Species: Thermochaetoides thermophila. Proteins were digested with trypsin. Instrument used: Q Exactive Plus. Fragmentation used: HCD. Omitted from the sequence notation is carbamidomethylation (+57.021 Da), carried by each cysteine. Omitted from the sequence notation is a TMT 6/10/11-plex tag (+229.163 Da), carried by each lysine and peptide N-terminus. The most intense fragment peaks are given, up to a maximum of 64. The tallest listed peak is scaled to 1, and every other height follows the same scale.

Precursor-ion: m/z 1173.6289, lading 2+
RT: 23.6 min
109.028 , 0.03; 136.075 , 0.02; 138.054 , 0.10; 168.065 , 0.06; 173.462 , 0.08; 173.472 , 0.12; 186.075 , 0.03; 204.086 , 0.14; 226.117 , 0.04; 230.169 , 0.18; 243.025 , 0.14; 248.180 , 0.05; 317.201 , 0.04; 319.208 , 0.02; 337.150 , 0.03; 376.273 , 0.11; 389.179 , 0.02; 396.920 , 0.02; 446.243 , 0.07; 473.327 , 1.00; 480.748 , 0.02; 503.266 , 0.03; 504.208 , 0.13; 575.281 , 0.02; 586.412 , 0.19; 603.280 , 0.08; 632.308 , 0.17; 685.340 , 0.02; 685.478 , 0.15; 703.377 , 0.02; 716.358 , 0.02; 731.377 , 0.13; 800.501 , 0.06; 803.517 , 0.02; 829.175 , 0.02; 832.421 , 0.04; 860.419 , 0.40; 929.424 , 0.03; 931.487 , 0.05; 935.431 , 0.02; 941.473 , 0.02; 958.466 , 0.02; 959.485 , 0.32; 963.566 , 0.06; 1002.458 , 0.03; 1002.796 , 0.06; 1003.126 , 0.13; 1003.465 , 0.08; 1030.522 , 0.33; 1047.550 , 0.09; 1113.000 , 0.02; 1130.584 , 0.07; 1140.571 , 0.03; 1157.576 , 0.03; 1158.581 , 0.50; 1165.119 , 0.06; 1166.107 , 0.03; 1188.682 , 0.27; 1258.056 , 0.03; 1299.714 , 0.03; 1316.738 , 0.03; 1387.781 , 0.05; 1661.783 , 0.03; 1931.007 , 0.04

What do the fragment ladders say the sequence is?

Precursor record: m/z 1173.6289 | charge 2+ | neutral mass 2345.243 Da.

y-ion ladder, read starting at the C-terminus, from H2O plus a proton (19.018):
y1 376.273: +357.255 = K(+229.16)
y2 473.327: +97.054 = P
y3 586.412: +113.085 = L/I
y4 685.478: +99.066 = V
y5 800.501: +115.023 = D
y6 963.566: +163.065 = Y
y8 1188.682: +225.116 = tentatively P + Q, order unknown
y9 1316.738: +128.056 = Q
y10 1387.781: +71.043 = A
Delta mass, final y ion to intact peptide (MH+): 958.47 = a gap (residues unknown)

From the N-terminus, the b series, with one proton (1.007) as its origin:
b1 317.201: +316.194 = S with the terminal +229.16
b2 446.243: +129.042 = E
b3 503.266: +57.023 = G
b4 632.308: +129.042 = E
b5 731.377: +99.069 = V
b6 860.419: +129.042 = E
b7 959.485: +99.066 = V
b8 1030.522: +71.037 = A
b9 1158.581: +128.059 = Q
b ion 1661.783: +503.202 = a gap (residues unknown)

From these steps alone: SEGEVEVAQ[225.116]YDVLPK. L = Leu or Ile.

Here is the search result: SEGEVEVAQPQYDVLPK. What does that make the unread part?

225.116 Da is PQ, whose residues add up to 225.111.
The whole peptide comes to 2345.252 Da, against 2345.243 measured.

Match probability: 0.99
Marked peaks:
| m/z | ion |
|---|---|
| 473.327 | y(2) |
| 1158.581 | b(9) |
| 860.419 | b(6) |
| 1030.522 | b(8) |
| 959.485 | b(7) |
| 1188.682 | y(8) |
| 586.412 | y(3) |
| 230.169 | whole tag |
| 632.308 | b(4) |
| 685.478 | y(4) |
| 504.208 | int. PQYD |
| 731.377 | b(5) |
| 376.273 | y(1) |
| 603.280 | int. PQYDV |
| 1130.584 | a(9) |
| 446.243 | b(2) |
| 1165.119 | precursor-NH3++ |
| 800.501 | y(5) |
| 963.566 | y(6) |
| 931.487 | a(7) |
| 1387.781 | y(10) |
| 832.421 | a(6) |
| 226.117 | int. QP |
| 317.201 | b(1) |
| 1661.783 | b(13) |
| 1316.738 | y(9) |
| 503.266 | b(3) |
| 1299.714 | y(9)-NH3 |
| 1140.571 | b(9)-H2O |
| 716.358 | int. PQYDVL |
| 389.179 | int. PQY |
| 941.473 | b(7)-H2O |
| 703.377 | a(5) |
| 136.075 | Y immonium |